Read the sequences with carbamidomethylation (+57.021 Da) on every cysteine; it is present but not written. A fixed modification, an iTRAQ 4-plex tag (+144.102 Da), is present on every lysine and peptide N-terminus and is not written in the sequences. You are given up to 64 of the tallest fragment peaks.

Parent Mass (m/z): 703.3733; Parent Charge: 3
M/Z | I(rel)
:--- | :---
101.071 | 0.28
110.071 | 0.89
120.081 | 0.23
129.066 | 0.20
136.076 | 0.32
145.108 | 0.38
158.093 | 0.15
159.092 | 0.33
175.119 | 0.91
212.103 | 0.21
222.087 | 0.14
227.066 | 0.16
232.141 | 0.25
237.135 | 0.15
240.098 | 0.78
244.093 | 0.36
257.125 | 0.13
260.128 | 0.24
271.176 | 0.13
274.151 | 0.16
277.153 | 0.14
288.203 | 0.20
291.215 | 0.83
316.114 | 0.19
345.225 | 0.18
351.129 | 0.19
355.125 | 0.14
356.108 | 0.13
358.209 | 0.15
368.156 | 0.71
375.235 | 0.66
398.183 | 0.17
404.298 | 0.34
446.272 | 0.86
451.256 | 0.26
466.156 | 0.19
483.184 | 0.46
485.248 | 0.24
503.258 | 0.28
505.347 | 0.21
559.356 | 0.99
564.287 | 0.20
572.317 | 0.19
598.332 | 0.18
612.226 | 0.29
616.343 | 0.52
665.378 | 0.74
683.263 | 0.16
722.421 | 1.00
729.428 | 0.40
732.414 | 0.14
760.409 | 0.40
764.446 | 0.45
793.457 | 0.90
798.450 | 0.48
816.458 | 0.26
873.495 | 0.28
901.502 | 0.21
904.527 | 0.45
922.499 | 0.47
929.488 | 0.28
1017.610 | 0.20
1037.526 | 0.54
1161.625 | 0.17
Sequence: EQTLISMPYHVCTLK (confidence 0.99)
Modified residues: only the fixed ones
Elemental formula: C88[13C]6H154N22[15N]2O26S2
Monoisotopic mass: 2107.1050 Da
Explained intensity: 35%
Organism: Mus musculus
Neutral mass: 2107.098 Da
Stretches of unproven order: Q2-T3, P8-Y9
Matched peaks:
291.22: y1
404.30: y2
505.35: y3
665.38: y4
764.45: y5
901.50: y6
451.26: y6^2
1161.63: y8
274.15: b1
503.26: b3
616.34: b4
729.43: b5
816.46: b6
485.25: b3-H2O
598.33: b4-H2O
798.45: b6-H2O
929.49: b7-H2O
398.18: internal PYH
101.07: immonium Q
110.07: immonium H
136.08: immonium Y
145.11: intact tag

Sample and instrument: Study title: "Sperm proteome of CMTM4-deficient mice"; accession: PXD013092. The sample was prepared from Mus musculus. Digest: trypsin. Acquired on Q Exactive.